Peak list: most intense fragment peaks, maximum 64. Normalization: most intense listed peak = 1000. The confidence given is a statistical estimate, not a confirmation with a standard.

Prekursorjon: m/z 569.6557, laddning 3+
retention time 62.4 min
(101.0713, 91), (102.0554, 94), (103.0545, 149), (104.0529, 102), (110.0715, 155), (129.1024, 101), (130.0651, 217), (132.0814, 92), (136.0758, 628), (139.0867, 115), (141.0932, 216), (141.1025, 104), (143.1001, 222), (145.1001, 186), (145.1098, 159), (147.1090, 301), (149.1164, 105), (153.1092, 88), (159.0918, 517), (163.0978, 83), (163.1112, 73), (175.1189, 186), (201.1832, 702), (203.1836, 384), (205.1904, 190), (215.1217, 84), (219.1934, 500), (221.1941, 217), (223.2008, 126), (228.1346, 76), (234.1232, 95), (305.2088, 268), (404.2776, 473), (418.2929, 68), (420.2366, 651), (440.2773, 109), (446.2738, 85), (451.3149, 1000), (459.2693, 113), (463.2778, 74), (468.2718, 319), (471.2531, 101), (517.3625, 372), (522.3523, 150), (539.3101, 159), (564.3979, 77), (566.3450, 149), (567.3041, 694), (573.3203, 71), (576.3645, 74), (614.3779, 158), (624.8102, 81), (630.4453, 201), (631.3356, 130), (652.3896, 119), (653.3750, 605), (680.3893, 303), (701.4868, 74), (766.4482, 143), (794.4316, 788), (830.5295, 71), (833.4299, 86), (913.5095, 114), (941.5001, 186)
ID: (+304.21)-DFINFISDK(+304.21)
P(correct): 0.99
Competing matches: nothing close
Chemical formula: C65[13C]14H123N17[15N]2O22
Theoretical neutral mass: 1705.9500 Da
Precursor error: -2.8 ppm
Cleavages seen: 8 of 8
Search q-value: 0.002
Source protein: Thioredoxin-related transmembrane protein 1 (TMX1, Q9H3N1)
Protein's organism: Homo sapiens
Measured neutral mass: 1705.945 Da
Order taken from the database: none
Marked peaks: 305.2088 tag ion, 420.2366 b(1), 451.3149 y(1), 539.3101 a(2), 566.3450 y(2), 567.3041 b(2), 652.3896 a(3), 653.3750 y(3), 680.3893 b(3), 766.4482 y(4), 794.4316 b(4), 913.5095 a(5), 941.5001 b(5)

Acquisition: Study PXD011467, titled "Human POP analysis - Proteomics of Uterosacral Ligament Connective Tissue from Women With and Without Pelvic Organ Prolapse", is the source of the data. Species sampled: Homo sapiens. The protease used was trypsin. Tandem mass spectra were obtained on Q Exactive.